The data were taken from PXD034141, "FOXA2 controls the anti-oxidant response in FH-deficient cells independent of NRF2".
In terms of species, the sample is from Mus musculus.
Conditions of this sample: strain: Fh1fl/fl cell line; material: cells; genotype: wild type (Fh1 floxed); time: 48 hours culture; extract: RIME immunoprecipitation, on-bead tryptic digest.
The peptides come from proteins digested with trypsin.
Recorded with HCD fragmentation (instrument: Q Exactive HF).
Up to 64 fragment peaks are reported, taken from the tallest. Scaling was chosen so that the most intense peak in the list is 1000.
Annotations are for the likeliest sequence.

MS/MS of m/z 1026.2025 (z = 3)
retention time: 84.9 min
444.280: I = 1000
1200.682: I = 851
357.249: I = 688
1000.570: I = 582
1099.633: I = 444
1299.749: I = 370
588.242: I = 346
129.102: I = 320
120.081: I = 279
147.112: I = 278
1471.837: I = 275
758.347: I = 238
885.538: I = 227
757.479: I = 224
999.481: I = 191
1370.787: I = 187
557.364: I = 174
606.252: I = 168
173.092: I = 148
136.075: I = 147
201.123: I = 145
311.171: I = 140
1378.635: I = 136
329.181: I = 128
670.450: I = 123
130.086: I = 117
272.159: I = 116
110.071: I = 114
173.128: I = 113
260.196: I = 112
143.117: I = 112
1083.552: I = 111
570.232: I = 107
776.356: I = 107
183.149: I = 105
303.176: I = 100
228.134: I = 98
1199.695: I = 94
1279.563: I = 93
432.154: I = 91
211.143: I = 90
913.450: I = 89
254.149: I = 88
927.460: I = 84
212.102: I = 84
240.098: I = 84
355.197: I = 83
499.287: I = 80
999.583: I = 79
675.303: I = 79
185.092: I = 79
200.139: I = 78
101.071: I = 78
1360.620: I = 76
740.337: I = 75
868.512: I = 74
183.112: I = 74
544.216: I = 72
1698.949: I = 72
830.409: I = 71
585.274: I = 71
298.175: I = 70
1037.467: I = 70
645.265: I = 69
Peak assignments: y4 = 444.280; y11 = 1200.682; y3 = 357.249; y9 = 1000.570; y10 = 1099.633; y12 = 1299.749; b7-H2O = 588.242; y1-H2O = 129.102; imm(F) = 120.081; y1 = 147.112; y14 = 1471.837; b9-H2O = 758.347; y8 = 885.538; y7 = 757.479; y13 = 1370.787; y5 = 557.364; b7 = 606.252; TA internal = 173.092; VT internal = 201.123; QSL-H2O internal = 311.171; b17 = 1378.635; QSL internal = 329.181; y6 = 670.450; y1-NH3 = 130.086; GIT internal = 272.159; VT-CO internal = 173.128; y2 = 260.196; b9 = 776.356; PL-CO internal = 183.149; GLG internal = 228.134; b16 = 1279.563; b5-H2O = 432.154; PL internal = 211.143; GIT-H2O internal = 254.149; SP internal = 185.092; imm(Q) = 101.071; b17-H2O = 1360.620; y8-NH3 = 868.512; VT-H2O internal = 183.112; y17 = 1698.949; LSP internal = 298.175; b12 = 1037.467; b8-H2O = 645.265
Assignment: GSM[+15.9949]GTGVGLGGFGGAGVGGITAVTVN[+0.9840]QSLLSPLK
Confidence in the match: secure
PTMs: oxidation on M3 and deamidation on N26
Calculated mass: 3075.5911 Da
Mass error: -1.7 ppm
Share of listed intensity explained: 82%
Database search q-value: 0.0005